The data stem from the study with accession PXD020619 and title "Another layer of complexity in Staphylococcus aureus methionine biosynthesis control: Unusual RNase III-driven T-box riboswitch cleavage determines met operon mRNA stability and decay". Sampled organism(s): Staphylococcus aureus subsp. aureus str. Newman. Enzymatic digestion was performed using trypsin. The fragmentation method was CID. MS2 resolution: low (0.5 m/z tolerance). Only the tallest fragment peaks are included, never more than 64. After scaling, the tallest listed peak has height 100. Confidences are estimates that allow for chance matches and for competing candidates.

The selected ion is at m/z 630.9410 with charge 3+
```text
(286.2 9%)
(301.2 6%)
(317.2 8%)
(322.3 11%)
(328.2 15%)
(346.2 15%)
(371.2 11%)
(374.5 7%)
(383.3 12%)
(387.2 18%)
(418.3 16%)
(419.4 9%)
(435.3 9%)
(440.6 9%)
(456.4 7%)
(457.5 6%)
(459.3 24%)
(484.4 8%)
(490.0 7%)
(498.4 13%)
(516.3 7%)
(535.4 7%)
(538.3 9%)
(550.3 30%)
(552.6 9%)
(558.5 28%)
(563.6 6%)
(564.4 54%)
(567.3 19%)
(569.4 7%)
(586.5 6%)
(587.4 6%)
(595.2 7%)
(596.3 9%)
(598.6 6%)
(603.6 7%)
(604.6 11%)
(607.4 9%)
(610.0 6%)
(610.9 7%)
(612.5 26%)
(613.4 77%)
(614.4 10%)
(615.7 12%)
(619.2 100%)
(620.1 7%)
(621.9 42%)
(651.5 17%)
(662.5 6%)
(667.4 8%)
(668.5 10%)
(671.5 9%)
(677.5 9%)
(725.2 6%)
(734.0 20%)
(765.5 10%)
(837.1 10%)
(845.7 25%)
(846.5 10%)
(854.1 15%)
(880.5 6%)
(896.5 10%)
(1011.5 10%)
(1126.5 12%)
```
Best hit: AESHLENDDDNTDIHR[+10.0083], probability 0.99
Precursor error: -0.2 ppm; Taxon: Staphylococcus aureus; Precursor neutral mass: 1889.801 Da; Order taken from the database: A1-S3
Fragment matches: 550.3 is y4, 734.0 is y12++, 651.5 is y5, 418.3 is y3-NH3, 854.1 is b15++, 498.4 is y8++, 1126.5 is b10, 383.3 is y6++, 322.3 is y2, 371.2 is y9+++, 837.1 is y14-H2O++, 896.5 is b8, 765.5 is y6, 1011.5 is b9, 435.3 is y3, 538.3 is b5, 677.5 is y11++, 671.5 is b12++, 667.4 is b6, 535.4 is y13+++, 880.5 is y7, 662.5 is b12-H2O++